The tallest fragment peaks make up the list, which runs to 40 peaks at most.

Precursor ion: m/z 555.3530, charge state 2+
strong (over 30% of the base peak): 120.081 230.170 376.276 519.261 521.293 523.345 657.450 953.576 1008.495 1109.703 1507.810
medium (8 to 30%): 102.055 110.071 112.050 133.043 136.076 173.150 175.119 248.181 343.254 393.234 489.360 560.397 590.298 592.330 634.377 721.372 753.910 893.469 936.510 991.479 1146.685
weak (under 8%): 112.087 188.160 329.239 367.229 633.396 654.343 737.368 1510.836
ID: (tmt)-HTLGLALR, 90%
Elemental formula: C47[13C]4H89N14[15N]O12; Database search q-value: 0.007; Source protein: Protein disulfide-isomerase A2 (PDIA2, Q13087); Location: 50-57; Species: Homo sapiens; Neutral mass: 1108.691 Da; Order not shown by the fragments: T2-L7
What each peak is: y1 (175.12), b1 (367.23), precursor (1109.70), imm. H (110.07), imm. R-NH3 (112.09), cleaved tag (230.17)

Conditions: Sample from Homo sapiens. Recorded for this sample: material: esophageal biopsy; multiplexed: Barrett's esophagus, paired adjacent normal and non-Barrett's control biopsies. Peptides were generated by digestion with trypsin. The peptides were measured on Q Exactive HF-X. The peak lists were processed by MaxQuant, which moves fragments of known charge to their 1+ m/z.